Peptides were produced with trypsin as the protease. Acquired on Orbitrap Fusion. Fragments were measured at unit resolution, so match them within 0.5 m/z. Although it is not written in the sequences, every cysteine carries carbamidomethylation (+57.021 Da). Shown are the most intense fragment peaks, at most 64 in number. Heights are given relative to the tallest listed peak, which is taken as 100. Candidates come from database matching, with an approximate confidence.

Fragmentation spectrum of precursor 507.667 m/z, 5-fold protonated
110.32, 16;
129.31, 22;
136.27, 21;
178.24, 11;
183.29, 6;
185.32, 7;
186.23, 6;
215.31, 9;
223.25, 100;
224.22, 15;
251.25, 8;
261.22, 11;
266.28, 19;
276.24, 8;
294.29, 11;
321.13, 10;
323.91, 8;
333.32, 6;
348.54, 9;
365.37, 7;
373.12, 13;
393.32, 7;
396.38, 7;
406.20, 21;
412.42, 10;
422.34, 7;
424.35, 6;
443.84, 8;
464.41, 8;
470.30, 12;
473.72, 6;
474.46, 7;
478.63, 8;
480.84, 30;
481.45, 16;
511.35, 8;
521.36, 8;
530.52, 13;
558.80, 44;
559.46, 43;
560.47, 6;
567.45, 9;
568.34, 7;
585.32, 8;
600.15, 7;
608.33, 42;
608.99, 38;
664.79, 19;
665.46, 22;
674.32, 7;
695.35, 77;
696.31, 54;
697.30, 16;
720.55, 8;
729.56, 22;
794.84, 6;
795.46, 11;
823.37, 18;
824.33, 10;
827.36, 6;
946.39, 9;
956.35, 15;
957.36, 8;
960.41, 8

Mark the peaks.
imm. Y = 136.27; a2 = 223.25; b2 = 251.25; y2 = 276.24; y3 = 333.32; y11+++ = 406.20; y7++ = 412.42; y12+++ = 443.84; b4 = 464.41; y4 = 470.30; b9++ = 473.72; y8++ or y13-H2O+++ = 480.84; y10++ = 558.80; y11++ = 608.33; y12++ = 664.79; b6 = 674.32; y6 = 695.35; y13-H2O++ = 720.55; y13++ or b14-H2O++ = 729.56; y14++ = 794.84; y7 = 823.37; y7 M+1 = 824.33; b9 = 946.39; y8 = 960.41

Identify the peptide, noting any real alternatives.
SYGRPISGQMEIVGVHKPQHGTR
Confidence in the match: 99%

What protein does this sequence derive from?
GH21273p (BEST:LD29996, Q9VNA3, Drosophila melanogaster), residues 168 to 190.

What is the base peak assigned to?
The peak at m/z 223.25 is a2: the first 2 residues (SY), charge 1+, minus CO.